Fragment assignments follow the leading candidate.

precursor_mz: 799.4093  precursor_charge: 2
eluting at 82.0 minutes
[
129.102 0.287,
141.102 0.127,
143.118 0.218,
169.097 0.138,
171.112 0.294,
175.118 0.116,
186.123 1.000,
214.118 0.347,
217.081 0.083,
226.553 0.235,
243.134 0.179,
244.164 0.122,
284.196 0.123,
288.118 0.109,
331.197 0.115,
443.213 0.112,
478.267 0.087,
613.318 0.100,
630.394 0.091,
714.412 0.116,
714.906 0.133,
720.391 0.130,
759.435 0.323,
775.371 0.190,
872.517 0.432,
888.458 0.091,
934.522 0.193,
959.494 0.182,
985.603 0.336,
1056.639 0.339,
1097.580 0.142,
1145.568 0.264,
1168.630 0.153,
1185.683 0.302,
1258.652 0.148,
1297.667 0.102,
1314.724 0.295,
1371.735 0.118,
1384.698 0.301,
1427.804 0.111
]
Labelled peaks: 129.102 is y1-H2O, 186.123 is a2, 214.118 is b2, 244.164 is y2, 288.118 is internal-SEA, 331.197 is y3, 478.267 is y4, 720.391 is y6, 934.522 is y8, 1097.580 is y9, 1168.630 is y10, 1297.667 is y11, 1384.698 is y12
Match: NVSEAYTILEFSPK
Probability: 0.99
Other possibilities: none in contention
Chemical formula: C73H112N16O24; Monoisotopic mass: 1596.8035 Da; Explained intensity: 37%; Bonds covered: 9 of 13; Protein: Large ribosomal subunit protein uL22 (rplV, H9UD92); Measured neutral mass: 1596.804 Da; Residues the ladder does not order: N1-V2, T7-I8, L9-E10, P13-K14

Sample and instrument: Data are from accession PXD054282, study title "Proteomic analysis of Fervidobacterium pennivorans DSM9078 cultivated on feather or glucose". The sample originates from Fervidobacterium pennivorans DSM 9078. The sample: strain: DSM 9078; genome: CP003260. Enzyme used for proteolysis: trypsin. MS/MS acquired on Orbitrap Exploris 480.